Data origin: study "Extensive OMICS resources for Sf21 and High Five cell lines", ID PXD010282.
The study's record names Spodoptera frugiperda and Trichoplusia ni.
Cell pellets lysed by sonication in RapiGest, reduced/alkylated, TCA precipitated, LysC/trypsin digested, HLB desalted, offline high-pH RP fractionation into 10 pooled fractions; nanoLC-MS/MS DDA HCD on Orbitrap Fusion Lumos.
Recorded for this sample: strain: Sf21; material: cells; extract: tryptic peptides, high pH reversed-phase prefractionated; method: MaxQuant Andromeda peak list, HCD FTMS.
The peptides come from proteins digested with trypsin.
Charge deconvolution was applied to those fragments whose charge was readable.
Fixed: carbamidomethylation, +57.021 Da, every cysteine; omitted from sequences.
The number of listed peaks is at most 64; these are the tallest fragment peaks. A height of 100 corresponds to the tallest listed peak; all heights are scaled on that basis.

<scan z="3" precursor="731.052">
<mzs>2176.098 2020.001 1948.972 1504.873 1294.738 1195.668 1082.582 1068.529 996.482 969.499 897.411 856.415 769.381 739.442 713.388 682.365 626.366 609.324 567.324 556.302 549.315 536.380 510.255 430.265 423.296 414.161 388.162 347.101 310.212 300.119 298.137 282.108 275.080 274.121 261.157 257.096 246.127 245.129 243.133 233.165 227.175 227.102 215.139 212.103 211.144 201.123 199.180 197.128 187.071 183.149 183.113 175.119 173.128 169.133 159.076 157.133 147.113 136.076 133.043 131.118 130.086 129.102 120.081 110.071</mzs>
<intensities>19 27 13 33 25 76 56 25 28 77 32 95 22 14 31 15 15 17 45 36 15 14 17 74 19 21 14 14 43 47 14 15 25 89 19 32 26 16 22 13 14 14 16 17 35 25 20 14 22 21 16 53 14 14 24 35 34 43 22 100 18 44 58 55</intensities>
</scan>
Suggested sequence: LCNPSDPLVLLISSDHPSVK
Certainty: near certain, 99%
Modifications: only the fixed ones
Molecular formula: C96H159N25O31S
Monoisotopic mass: 2190.1355 Da
Backbone bonds with an ion: 12 of 19
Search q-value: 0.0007
Observed mass: 2190.134 Da
Peak identities:
| m/z | ion |
|---|---|
| 147.113 | y1 |
| 430.265 | y4 |
| 567.324 | y5 |
| 769.381 | y7 |
| 856.415 | y8 |
| 969.499 | y9 |
| 1082.582 | y10 |
| 1195.668 | y11 |
| 1294.738 | y12 |
| 1504.873 | y14 |
| 274.121 | b2 |
| 388.162 | b3 |
| 897.411 | b8 |
| 996.482 | b9 |
| 129.102 | y1-18 |
| 130.086 | y1-17 |
| 549.315 | y5-18 |
| 246.127 | a2 |
| 173.128 | IS-28 internal |
| 183.113 | IS-18 internal |
| 183.149 | PL-28 internal |
| 199.180 | LL-28 internal |
| 201.123 | IS internal |
| 211.144 | PL internal |
| 212.103 | NP internal |
| 227.175 | LL internal |
| 275.080 | CN internal |
| 282.108 | PSD-18 internal |
| 300.119 | PSD internal |
| 310.212 | PLV internal |
| 414.161 | NPSD internal |
| 423.296 | PLVL internal |
| 510.255 | PSDPL internal |
| 536.380 | PLVLL internal |
| 609.324 | PSDPLV internal |
| 110.071 | imm H |
| 133.043 | imm C(cam) |